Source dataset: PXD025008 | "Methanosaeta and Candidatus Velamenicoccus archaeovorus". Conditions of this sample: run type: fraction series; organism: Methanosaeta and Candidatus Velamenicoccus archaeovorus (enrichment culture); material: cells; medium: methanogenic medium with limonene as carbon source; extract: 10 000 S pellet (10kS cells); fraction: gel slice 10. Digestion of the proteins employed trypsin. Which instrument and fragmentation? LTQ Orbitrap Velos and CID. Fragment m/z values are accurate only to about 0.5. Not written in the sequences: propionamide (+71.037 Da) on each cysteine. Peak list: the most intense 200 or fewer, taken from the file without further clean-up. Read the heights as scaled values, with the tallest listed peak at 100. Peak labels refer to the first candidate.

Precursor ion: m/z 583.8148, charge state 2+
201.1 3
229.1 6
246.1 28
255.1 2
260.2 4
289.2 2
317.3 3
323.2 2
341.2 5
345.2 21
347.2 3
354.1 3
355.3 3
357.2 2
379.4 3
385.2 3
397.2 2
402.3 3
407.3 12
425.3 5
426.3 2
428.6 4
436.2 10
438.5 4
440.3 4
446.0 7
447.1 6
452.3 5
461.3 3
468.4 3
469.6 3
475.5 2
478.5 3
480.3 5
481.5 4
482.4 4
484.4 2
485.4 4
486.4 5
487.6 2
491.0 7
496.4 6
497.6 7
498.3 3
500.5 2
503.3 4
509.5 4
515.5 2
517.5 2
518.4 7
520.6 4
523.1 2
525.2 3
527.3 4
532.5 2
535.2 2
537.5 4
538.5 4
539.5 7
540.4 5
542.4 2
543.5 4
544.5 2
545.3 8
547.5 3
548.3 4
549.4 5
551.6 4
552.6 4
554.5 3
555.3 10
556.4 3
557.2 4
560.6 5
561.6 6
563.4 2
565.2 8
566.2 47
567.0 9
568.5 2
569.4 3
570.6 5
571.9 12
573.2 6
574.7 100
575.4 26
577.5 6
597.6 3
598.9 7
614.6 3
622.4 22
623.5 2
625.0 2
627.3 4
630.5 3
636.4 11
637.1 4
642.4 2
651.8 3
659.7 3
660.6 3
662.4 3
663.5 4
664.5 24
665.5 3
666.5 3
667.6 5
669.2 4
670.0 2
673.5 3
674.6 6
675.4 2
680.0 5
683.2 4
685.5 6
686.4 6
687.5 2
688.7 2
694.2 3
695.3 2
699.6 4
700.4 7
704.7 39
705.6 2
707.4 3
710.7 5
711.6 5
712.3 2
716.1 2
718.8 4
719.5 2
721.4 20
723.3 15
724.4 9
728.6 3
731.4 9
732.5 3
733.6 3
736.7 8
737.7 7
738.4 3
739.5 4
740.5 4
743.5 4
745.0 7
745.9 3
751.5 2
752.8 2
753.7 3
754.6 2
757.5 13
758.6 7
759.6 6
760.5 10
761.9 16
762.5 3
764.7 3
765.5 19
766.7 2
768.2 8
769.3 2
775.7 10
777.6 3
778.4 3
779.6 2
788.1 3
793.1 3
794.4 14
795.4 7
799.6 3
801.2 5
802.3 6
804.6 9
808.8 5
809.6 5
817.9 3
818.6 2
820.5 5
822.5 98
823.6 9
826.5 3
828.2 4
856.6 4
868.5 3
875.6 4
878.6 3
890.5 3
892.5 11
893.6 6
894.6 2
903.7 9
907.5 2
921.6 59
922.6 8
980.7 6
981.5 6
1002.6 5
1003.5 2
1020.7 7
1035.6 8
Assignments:
260.2: y(2) +LK
407.3: y(3) +F
664.5: y(6) +SGL
765.5: y(7) +T
822.5: y(8) +G
921.6: y(9) +V
1035.6: y(10) +N
246.1: b(2) +MN
345.2: b(3) +V
402.3: b(4) +G
760.5: b(8)
907.5: b(9) +F
1020.7: b(10) +L
804.6: y(8)-H2O
903.7: y(9)-H2O
229.1: b(2)-NH3
385.2: b(4)-NH3
1002.6: b(10)-H2O
574.7: parent-H2O^2+
665.5: y(6) isotope
766.7: y(7) isotope
823.6: y(8) isotope
922.6: y(9) isotope
Shortlist:
1) MNVGTSGLFLK - 0.99
Modified residues: none; Chemical formula: C52H87N13O15S; Monoisotopic mass: 1165.6165 Da; Precursor mass error: -1.3 ppm; Explained intensity: 33%; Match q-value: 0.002; Precursor neutral mass: 1165.615 Da; Order taken from the database: S6-L8